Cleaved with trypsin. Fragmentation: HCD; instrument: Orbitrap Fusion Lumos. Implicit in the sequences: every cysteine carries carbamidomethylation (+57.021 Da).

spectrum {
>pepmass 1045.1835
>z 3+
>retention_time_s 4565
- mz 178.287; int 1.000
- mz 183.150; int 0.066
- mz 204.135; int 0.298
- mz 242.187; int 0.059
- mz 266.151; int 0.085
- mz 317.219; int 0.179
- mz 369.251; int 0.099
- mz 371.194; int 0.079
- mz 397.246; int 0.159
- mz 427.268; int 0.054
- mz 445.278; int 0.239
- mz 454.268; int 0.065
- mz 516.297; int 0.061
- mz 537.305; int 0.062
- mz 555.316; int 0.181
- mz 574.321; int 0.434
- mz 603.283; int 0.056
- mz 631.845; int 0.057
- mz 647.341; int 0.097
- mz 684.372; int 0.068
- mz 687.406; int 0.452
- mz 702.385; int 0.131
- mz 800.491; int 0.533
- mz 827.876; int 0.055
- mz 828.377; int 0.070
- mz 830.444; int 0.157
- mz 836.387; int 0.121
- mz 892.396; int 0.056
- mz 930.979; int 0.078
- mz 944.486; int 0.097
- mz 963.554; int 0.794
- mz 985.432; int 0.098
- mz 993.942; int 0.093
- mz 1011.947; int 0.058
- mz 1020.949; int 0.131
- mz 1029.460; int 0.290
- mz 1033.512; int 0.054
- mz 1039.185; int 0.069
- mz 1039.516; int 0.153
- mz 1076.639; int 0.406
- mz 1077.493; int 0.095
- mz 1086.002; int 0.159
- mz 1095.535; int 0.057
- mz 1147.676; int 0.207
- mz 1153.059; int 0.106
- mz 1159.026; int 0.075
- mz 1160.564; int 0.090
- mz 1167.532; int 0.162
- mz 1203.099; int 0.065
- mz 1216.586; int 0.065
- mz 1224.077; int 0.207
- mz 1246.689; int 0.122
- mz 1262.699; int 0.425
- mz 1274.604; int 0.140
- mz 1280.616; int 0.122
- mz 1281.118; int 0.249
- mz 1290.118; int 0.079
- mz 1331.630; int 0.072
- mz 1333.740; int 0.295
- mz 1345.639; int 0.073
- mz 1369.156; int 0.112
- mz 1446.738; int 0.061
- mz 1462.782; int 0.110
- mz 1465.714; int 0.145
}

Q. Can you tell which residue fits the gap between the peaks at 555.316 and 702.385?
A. Gap of 147.069 observed, consistent with residue mass 147.068 for phenylalanine (F).

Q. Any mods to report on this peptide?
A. No modifications to list.

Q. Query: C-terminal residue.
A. Lysine (K).

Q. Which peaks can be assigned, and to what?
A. y2+ at 204.135, y3+ at 317.219, y4+ at 445.278, y5+ at 574.321, y6+ at 687.406, y7+ at 800.491, y8+ at 963.554, y9+ at 1076.639, y10+ at 1147.676, y11+ at 1262.699, y12+ at 1333.740, y13+ at 1462.782, y20++ at 1095.535, y22++ at 1216.586, y23++ at 1290.118, y25++ at 1369.156, b4+ at 397.246, b5+ at 454.268, b6+ at 555.316, b7+ at 702.385, b8+ at 830.444, b9+ at 944.486, b11+ at 1160.564, b12+ at 1274.604, b13+ at 1331.630, y4-H2O+ at 427.268, y23-H2O++ at 1281.118, y27-NH3++ at 1465.714, b3-H2O+ at 266.151, b6-H2O+ at 537.305, b7-H2O+ at 684.372, a4+ at 369.251, p-H2O+++ at 1039.185, p-NH3+++ at 1039.516, internal IEQ at 371.194

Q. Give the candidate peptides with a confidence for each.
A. VSPIGTFQNTDNGPNEEADALYLIEQLGK (secure)